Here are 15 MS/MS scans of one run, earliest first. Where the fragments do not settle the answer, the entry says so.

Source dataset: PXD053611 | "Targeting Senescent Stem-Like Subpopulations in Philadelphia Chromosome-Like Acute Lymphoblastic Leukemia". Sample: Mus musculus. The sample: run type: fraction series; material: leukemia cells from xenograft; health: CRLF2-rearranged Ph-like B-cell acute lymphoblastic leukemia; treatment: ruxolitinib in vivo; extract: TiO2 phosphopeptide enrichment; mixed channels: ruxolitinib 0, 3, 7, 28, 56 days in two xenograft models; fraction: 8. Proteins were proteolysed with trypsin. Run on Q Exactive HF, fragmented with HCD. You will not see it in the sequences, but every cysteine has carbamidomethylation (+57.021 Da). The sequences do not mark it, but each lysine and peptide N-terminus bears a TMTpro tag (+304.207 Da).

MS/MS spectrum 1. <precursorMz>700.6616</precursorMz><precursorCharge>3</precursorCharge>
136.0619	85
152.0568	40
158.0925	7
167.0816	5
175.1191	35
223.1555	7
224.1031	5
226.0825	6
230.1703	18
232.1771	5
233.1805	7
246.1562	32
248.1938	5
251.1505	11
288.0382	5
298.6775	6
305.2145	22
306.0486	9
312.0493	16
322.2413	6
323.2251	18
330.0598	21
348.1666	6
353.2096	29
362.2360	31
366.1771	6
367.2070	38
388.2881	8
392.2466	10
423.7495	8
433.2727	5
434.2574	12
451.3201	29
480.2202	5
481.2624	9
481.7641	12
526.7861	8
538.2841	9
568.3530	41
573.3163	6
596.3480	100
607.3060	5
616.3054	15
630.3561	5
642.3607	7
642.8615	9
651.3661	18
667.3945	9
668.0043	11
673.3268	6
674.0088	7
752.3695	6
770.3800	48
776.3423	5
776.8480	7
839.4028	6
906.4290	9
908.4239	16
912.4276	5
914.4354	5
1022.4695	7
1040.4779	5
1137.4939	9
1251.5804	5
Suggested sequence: GPHHLDNSS[+79.9663]PGPGSEAR as its M+1 isotope
Chance of being right: 0.95
Next best: -
Ions assigned: 158.09 y1-17, 175.12 y1, 223.16 internal HL-28, 246.16 y2, 251.15 internal HL, 298.68 b3^2+, 305.21 tag ion, 362.24 b1, 366.18 internal HLD, 367.21 b4^2+, 423.75 b5^2+, 480.22 internal HLDN, 481.26 b6^2+, 481.76 b6^2+ isotope, 538.28 b7^2+, 568.35 a3, 596.35 b3, 616.31 y6, 673.33 y7, 752.37 y8-18, 770.38 y8, 839.40 y9-98, 1040.48 y11-98

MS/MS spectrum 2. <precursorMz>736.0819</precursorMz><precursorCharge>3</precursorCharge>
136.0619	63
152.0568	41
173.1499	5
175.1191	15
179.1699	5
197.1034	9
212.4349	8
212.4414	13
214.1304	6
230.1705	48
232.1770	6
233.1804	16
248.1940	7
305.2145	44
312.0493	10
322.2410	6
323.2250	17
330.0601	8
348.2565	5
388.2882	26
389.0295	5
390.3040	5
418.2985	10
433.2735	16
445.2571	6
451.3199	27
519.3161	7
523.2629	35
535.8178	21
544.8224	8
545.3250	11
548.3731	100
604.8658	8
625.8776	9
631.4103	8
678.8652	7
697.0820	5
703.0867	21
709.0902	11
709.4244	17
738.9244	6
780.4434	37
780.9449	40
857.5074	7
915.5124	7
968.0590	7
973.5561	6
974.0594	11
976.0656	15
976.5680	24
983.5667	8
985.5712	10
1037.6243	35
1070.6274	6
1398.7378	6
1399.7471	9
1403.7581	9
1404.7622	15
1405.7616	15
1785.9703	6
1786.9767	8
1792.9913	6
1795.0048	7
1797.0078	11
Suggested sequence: QKGDGRPET[+79.9663]PK as its M+1 isotope
Chance of being right: 0.99
Next best: -
Ions assigned: 305.21 tag ion, 433.27 b1, 451.32 y1, 519.32 b4^2+, 535.82 y7-98^2+, 548.37 y2, 625.88 b6^2+, 631.41 y3-98, 703.09 parent-98^3+, 738.92 b8^2+, 780.44 b9-98^2+, 780.94 b9-98^2+ isotope, 857.51 y5-98, 1037.62 b4, 1070.63 y7-98

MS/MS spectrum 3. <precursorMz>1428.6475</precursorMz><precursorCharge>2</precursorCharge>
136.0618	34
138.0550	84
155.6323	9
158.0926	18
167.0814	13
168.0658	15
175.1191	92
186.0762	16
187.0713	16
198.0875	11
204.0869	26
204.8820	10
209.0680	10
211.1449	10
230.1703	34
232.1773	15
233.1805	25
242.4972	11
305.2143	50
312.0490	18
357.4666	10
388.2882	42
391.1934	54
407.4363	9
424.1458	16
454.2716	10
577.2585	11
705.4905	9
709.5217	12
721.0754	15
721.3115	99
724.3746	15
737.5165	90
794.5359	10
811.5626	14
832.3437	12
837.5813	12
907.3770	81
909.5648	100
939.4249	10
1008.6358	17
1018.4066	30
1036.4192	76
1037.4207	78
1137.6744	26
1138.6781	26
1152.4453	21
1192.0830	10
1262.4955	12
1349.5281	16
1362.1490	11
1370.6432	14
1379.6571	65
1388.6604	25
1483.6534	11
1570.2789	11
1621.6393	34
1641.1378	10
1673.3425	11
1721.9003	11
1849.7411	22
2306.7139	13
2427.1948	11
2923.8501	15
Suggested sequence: KGDVEGS[+79.9663]QSQDEGEGSGESER as its M+1 isotope
Chance of being right: 0.55
Next best: KGDVEGSQS[+79.9663]QDEGEGSGESER as its M+1 isotope [0.35]
Localization is not certain.
Ions assigned under the best match: 158.09 y1-17, 175.12 y1, 187.07 internal EG, 305.21 tag ion, 391.19 y3, 577.26 y5, 709.52 a1, 721.31 y7, 737.52 b1, 794.54 b2, 832.34 y8-18, 907.38 y9, 909.56 b3, 1008.64 b4, 1018.41 y10-18, 1036.42 y10, 1037.42 y10 isotope, 1137.67 b5, 1138.68 b5 isotope, 1721.90 b11-98

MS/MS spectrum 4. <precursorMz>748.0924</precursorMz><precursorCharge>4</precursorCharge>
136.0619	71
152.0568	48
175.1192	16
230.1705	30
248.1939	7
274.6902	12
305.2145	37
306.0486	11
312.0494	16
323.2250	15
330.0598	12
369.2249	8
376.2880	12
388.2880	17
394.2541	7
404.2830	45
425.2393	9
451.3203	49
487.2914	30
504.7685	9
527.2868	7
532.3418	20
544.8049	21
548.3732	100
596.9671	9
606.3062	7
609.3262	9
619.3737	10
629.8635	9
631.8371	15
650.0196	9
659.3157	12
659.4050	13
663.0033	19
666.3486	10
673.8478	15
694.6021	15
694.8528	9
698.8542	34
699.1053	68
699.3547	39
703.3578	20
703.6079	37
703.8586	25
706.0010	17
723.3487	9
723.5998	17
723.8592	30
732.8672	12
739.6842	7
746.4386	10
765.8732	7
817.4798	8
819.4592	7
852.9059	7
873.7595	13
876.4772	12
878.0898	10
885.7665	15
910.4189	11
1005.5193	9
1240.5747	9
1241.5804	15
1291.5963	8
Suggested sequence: VQSQEETRS[+79.9663]DEEDRAS[+79.9663]EPK as its M+1 isotope
Chance of being right: 0.90
Next best: VQSQEET[+79.9663]RSDEEDRAS[+79.9663]EPK as its M+1 isotope [0.05]
Localization is not certain.
Ions assigned under the best match: 274.69 y2^2+, 305.21 tag ion, 376.29 a1, 404.28 b1, 451.32 y1, 487.29 y6-98^2+, 532.34 b2, 544.80 y7-98^2+, 548.37 y2, 609.33 y8-98^2+, 619.37 b3, 631.84 b8^2+, 659.41 y3-18, 666.35 b9-98^2+, 673.85 y9-98^2+, 723.35 parent-98^4+, 723.60 parent-98^4+ isotope, 723.86 b10-98^2+, 746.44 y4-98, 817.48 y5-98, 852.91 b12-98^2+, 876.48 b5, 910.42 b13-98^2+, 1005.52 b6

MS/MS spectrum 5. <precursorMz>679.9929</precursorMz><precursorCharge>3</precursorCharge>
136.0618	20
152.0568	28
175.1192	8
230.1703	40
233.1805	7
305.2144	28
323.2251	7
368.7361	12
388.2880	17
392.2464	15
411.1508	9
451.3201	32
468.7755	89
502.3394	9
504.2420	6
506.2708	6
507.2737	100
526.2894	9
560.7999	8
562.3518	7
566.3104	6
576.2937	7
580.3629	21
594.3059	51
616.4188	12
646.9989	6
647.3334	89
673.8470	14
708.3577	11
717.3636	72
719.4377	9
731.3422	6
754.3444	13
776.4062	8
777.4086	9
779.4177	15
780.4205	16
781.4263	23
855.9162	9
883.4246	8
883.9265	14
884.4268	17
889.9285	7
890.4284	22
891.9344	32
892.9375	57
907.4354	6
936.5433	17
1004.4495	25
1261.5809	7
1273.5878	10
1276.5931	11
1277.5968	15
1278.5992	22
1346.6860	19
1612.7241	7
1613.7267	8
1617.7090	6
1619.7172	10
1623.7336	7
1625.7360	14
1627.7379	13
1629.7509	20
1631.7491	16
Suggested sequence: DSSRS[+79.9663]SFRSHFSPR as its M+1 isotope
Chance of being right: 0.10
Next best: DSSRSSFRS[+79.9663]HFSPR as its M+1 isotope [0.10]; DSSRSS[+79.9663]FRSHFSPR as its M+1 isotope [0.05]; DSS[+79.9663]RSSFRSHFSPR as its M+1 isotope [0.05]
Localization is not certain.
Ions assigned under the best match: 175.12 y1, 305.21 tag ion, 392.25 a1, 506.27 y4, 507.27 b2, 566.31 a3, 576.29 b3-18, 594.31 b3, 647.00 parent-98^3+, 647.33 parent-98^3+ isotope, 717.36 b10-98^2+, 1004.45 b6, 1617.71 y13

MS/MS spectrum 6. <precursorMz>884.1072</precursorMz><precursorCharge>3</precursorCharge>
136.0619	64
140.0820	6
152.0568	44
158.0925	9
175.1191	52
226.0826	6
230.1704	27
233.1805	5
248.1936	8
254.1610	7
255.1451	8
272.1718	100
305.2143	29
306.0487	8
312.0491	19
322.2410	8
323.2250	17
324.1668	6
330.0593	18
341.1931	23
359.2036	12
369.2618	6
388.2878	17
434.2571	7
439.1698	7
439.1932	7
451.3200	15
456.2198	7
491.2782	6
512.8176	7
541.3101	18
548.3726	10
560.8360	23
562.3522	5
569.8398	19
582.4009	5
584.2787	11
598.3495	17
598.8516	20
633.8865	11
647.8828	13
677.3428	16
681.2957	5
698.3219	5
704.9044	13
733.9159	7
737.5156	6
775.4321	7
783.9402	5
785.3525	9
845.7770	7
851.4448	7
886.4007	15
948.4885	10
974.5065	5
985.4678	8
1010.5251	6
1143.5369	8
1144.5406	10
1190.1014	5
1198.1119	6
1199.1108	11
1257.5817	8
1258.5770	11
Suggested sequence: KGTENGVNGTVTSNGADS[+79.9663]PR as its M+1 isotope
Chance of being right: 0.99
Next best: -
Ions assigned: 158.09 y1-17, 175.12 y1, 254.16 y2-18, 255.15 y2-17, 272.17 y2, 305.21 tag ion, 341.19 y3-98, 369.26 b1^2+, 439.17 y3, 456.22 y4-98, 512.82 b4^2+, 560.84 b5-18^2+, 569.84 b5^2+, 584.28 y6-98, 598.35 b6^2+, 598.85 b6^2+ isotope, 647.88 b7^2+, 698.32 y7-98, 704.90 b8^2+, 737.52 b1, 775.43 b10-17^2+, 783.94 b10^2+, 785.35 y8-98, 886.40 y9-98, 985.47 y10-98, 1143.54 y12-98, 1144.54 y12-98 isotope, 1257.58 y13-98, 1258.58 y13-98 isotope

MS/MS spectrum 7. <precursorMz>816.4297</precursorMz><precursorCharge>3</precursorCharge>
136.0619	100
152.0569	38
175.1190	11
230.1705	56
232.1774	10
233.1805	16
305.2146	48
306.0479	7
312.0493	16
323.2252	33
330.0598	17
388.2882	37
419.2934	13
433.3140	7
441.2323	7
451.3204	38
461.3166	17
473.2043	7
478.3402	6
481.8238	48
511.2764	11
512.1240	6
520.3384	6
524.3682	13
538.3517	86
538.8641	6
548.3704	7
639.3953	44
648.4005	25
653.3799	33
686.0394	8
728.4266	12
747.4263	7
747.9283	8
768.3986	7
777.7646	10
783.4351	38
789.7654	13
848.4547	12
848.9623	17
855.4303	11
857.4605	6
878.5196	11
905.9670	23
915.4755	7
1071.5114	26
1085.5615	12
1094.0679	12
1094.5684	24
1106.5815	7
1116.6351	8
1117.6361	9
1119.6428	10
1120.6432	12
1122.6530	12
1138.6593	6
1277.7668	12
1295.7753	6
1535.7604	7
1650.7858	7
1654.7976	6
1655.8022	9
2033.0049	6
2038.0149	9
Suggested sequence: RKS[+79.9663]LSDSESDDSK as its M+1 isotope
Chance of being right: 0.65
Next best: -
Ions assigned: 305.21 tag ion, 433.31 a1, 451.32 y1, 461.32 b1, 481.82 b3-98^2+, 520.34 y2-18, 538.35 y2, 639.40 b6-98^2+, 653.38 y3, 747.43 b8-98^2+, 747.93 b8-98^2+ isotope, 768.40 y4, 783.44 parent-98^3+, 848.45 b10-98^2+, 848.96 b10-98^2+ isotope, 855.43 y5, 905.97 b11-98^2+, 1071.51 y7, 1277.77 b6-98

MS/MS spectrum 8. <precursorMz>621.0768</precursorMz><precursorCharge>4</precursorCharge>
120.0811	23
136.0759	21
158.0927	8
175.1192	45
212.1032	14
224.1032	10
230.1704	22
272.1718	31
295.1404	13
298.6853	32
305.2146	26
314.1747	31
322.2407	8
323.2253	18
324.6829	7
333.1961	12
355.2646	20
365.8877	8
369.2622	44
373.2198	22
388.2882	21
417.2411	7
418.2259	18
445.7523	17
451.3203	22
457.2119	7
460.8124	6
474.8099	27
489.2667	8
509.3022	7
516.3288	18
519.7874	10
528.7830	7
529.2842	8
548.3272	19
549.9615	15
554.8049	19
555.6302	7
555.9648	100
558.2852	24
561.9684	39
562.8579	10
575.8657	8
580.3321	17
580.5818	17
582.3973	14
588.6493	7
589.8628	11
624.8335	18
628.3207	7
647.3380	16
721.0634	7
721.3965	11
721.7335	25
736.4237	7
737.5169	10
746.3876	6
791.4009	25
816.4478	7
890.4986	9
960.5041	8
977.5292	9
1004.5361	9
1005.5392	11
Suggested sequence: KPNM[+15.9949]FYSGPAS[+79.9663]PARPR as its M+1 isotope
Chance of being right: 0.60
Next best: -
Ions assigned: 120.08 Imm-F, 136.08 Imm-Y, 158.09 y1-17, 175.12 y1, 272.17 y2, 298.69 y5^2+, 305.21 tag ion, 333.20 y6-98^2+, 369.26 b1^2+, 417.24 y8-98^2+, 445.75 y9-98^2+, 474.81 b3^2+, 489.27 y10-98^2+, 548.33 b4^2+, 736.42 y7-98, 737.52 b1, 890.50 y9-98, 977.53 y10-98

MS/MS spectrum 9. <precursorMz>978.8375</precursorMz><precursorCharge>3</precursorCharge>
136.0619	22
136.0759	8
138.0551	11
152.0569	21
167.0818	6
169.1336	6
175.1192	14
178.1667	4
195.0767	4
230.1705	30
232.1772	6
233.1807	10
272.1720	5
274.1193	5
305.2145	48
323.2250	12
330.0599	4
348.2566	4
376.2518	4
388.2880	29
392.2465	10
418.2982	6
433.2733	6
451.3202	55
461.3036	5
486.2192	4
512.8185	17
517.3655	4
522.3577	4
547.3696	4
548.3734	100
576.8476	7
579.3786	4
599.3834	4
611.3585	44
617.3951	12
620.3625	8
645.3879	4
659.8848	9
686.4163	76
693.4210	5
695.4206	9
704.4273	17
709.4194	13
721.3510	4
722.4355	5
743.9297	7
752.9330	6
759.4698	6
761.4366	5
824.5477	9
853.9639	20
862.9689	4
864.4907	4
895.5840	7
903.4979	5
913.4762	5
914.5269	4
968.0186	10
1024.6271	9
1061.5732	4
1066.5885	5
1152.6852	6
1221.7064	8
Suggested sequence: SKAEQS[+79.9663]PVSSDVEVSS[+79.9663]PK as its M+1 isotope
Chance of being right: 0.85
Next best: -
Ions assigned: 305.21 tag ion, 392.25 b1, 451.32 y1, 486.22 internal PVSSD, 512.82 b4^2+, 548.37 y2, 576.85 b5^2+, 611.36 b6-98^2+, 617.40 y3-98, 659.88 b7-98^2+, 704.43 y4-98, 709.42 b8-98^2+, 752.93 b9-98^2+, 824.55 b2, 853.96 b11-98^2+, 895.58 b3, 903.50 b12-98^2+, 968.02 b13-98^2+, 1024.63 b4, 1152.69 b5, 1221.71 b6-98

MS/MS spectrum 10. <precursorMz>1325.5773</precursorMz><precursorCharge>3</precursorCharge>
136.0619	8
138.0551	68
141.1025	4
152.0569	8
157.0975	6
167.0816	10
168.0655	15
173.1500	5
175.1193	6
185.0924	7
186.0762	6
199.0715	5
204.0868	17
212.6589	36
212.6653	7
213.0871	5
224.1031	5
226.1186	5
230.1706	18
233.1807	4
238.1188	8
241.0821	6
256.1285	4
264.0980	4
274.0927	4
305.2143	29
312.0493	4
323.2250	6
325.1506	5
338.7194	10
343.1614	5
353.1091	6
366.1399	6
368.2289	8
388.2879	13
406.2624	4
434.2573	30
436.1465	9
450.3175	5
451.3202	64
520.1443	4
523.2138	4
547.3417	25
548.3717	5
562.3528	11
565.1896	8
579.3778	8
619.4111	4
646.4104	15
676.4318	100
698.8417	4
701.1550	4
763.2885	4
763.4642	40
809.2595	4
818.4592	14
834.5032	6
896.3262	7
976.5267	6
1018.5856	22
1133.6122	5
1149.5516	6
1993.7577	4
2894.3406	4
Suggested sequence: ELVGDTGS[+79.9663]QEGDNEQPSGS[+79.9663]ETEEDPSASPQK as its M+2 isotope
Chance of being right: 0.25
Next best: ELVGDTGS[+79.9663]QEGDNEQPSGSET[+79.9663]EEDPSASPQK as its M+2 isotope [0.25]; ELVGDTGS[+79.9663]QEGDNEQPS[+79.9663]GSETEEDPSASPQK as its M+2 isotope [0.20]
Localization is not certain.
Ions assigned under the best match: 157.10 internal VG, 167.08 internal PS-18, 185.09 internal PS, 213.09 internal DP, 226.12 internal QP, 238.12 internal PSA-18, 256.13 internal PSA, 305.21 tag ion, 338.72 y3^2+, 343.16 internal PSAS, 406.26 a1, 434.26 b1, 451.32 y1, 547.34 b2, 562.35 y2-17, 579.38 y2, 646.41 b3, 676.43 y3, 763.46 y4, 818.46 b5, 834.50 y5, 976.53 b7, 1018.59 y7, 1133.61 y8

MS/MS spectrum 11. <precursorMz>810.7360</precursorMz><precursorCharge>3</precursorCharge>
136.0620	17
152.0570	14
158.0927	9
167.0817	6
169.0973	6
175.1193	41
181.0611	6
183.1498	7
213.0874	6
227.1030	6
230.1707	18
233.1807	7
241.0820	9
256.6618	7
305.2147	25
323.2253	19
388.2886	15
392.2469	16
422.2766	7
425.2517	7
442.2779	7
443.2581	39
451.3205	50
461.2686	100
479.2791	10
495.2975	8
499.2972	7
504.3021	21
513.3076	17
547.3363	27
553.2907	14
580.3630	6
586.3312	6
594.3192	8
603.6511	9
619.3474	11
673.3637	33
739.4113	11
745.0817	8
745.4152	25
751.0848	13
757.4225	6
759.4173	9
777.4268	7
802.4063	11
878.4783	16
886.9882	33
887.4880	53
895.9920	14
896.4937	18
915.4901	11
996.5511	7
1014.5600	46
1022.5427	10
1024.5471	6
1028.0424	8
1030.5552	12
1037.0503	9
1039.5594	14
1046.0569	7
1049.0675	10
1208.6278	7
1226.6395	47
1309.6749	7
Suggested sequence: SS[+79.9663]PPLRT[+79.9663]PDVLESSGPAVR as its M+1 isotope
Chance of being right: 0.99
Next best: -
Ions assigned: 158.09 y1-17, 169.10 internal PA, 175.12 y1, 213.09 internal PD, 305.21 tag ion, 392.25 b1, 425.25 y4-17, 442.28 y4, 461.27 b2-98, 499.30 y5, 553.29 b7-98^2+, 586.33 y6, 673.36 y7, 802.41 y8, 886.99 y17-98^2+, 887.49 y17-98^2+ isotope, 915.49 y9, 996.55 y10-18, 1014.56 y10, 1022.54 b6, 1208.63 y12-18, 1226.64 y12, 1309.67 y13-98

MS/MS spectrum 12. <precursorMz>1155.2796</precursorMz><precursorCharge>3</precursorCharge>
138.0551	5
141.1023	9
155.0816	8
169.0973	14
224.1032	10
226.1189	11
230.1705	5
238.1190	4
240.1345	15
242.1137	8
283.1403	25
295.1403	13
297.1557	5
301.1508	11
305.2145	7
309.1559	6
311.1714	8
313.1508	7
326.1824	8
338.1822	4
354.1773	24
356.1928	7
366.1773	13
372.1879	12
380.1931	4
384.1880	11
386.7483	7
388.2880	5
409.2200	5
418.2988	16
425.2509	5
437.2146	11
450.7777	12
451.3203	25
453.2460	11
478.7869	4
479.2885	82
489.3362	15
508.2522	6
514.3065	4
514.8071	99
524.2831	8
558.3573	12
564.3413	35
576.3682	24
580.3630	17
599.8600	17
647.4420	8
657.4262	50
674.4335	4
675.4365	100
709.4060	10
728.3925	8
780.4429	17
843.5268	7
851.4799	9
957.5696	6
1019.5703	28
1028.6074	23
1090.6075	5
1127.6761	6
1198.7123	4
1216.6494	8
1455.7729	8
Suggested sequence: LASVPAGGAVAVSAAPGSAAPAAGS[+79.9663]APAAAEEK as its M+1 isotope
Chance of being right: 0.95
Next best: -
Ions assigned: 141.10 internal PA-28, 155.08 internal PG, 169.10 internal PA, 224.10 internal PGS-18, 226.12 internal PAG, 240.13 internal AAP, 242.11 internal PGS, 283.14 internal PAGG, 297.16 internal AAPG, 305.21 tag ion, 311.17 internal AAPA, 313.15 internal APGS, 354.18 internal PAGGA, 384.19 internal PGSAA, 418.30 b1, 451.32 y1, 453.25 y6-17^2+, 489.34 b2, 558.36 b3-18, 576.37 b3, 580.36 y2, 647.44 a4, 657.43 b4-18, 675.44 b4, 709.41 y3, 728.39 y13-98^2+, 780.44 y4, 843.53 b6, 851.48 y5, 957.57 b8, 1019.57 y7, 1028.61 b9, 1090.61 y8, 1127.68 b10, 1198.71 b11, 1216.65 y10-98, 1455.77 y13-98

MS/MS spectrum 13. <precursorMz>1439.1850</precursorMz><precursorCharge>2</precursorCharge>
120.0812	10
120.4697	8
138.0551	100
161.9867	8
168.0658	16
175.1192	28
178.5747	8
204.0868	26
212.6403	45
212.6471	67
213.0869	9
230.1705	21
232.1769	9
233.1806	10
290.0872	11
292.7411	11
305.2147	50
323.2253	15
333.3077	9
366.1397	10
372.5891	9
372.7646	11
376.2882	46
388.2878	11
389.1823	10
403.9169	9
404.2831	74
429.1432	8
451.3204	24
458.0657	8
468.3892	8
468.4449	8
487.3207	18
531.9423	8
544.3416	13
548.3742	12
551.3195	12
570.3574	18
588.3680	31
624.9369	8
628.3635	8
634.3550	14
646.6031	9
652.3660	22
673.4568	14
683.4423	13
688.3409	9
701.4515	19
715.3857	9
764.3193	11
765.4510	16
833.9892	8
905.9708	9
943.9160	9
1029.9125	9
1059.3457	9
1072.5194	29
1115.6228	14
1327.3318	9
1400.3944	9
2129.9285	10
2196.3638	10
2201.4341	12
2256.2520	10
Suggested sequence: VM[+15.9949]TIPYQPMPASS[+79.9663]PVICAGGQDR as its M+2 isotope
Chance of being right: 0.65
Next best: VM[+15.9949]TIPY[+79.9663]QPMPASSPVICAGGQDR as its M+2 isotope [0.15]; VM[+15.9949]TIPYQPMPAS[+79.9663]SPVICAGGQDR as its M+2 isotope [0.10]
Localization is not certain.
Ions assigned under the best match: 175.12 y1, 305.21 tag ion, 376.29 a1, 389.18 internal PYQ, 404.28 b1, 487.32 b2-64, 551.32 b2, 588.37 b3-64, 634.36 b3-18, 652.37 b3, 701.45 b4-64, 765.45 b4, 1072.52 y10

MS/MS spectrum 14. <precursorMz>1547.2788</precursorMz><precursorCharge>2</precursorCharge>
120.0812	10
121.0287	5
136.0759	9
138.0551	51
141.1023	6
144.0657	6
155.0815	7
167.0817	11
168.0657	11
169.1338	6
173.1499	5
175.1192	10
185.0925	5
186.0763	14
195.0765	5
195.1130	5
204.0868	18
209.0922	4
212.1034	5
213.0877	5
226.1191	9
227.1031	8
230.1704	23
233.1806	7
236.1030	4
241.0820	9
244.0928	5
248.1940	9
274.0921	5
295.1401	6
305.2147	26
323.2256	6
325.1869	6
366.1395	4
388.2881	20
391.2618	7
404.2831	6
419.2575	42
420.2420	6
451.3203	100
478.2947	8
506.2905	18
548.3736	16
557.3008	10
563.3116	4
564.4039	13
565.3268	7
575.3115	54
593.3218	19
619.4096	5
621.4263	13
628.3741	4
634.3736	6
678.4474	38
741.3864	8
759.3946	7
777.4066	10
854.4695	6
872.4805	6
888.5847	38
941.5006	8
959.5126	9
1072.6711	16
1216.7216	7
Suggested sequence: NSSPSIS[+79.9663]PNTSFASDGSPSPLGGIK as its M+1 isotope
Chance of being right: 0.85
Next best: -
Ions assigned: 120.08 Imm-F, 167.08 internal SP-18, 185.09 internal SP, 212.10 internal PN, 305.21 tag ion, 325.19 internal PLGG, 391.26 a1, 419.26 b1, 451.32 y1, 478.29 a2, 506.29 b2, 564.40 y2, 565.33 a3, 575.31 b3-18, 593.32 b3, 621.43 y3, 678.45 y4, 759.39 b5-18, 777.41 b5, 872.48 b6-18, 888.58 y6, 959.51 b7-98, 1072.67 y8, 1216.72 y10

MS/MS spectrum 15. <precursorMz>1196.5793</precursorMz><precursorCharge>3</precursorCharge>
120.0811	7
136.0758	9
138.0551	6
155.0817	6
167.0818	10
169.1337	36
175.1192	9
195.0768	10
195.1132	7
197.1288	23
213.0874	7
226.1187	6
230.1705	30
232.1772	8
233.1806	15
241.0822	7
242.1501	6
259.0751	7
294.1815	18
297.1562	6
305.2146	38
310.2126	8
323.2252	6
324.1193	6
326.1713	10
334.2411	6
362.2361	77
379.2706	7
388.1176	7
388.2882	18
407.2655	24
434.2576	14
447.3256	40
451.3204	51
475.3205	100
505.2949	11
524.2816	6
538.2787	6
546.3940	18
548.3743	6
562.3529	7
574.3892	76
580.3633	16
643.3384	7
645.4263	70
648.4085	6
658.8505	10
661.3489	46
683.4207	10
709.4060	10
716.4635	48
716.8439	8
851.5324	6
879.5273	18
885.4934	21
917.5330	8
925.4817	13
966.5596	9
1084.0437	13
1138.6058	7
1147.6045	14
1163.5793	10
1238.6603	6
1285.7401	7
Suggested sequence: GLVAAYSGDS[+79.9663]DNEEELVERLESEEEK as its M+2 isotope
Chance of being right: 0.80
Next best: GLVAAYSGDS[+79.9663]DN[+0.9840]EEELVERLESEEEK as its M+1 isotope [0.05]
The extra dalton could be deamidation or an isotope peak.
Ions assigned under the best match: 136.08 Imm-Y, 242.15 internal VAA, 305.21 tag ion, 334.24 a1, 362.24 b1, 447.33 a2, 451.32 y1, 475.32 b2, 546.39 a3, 562.35 y2-18, 574.39 b3, 580.36 y2, 645.43 b4, 709.41 y3, 716.46 b5, 851.53 a6, 879.53 b6, 925.48 y5, 966.56 b7, 1138.61 b9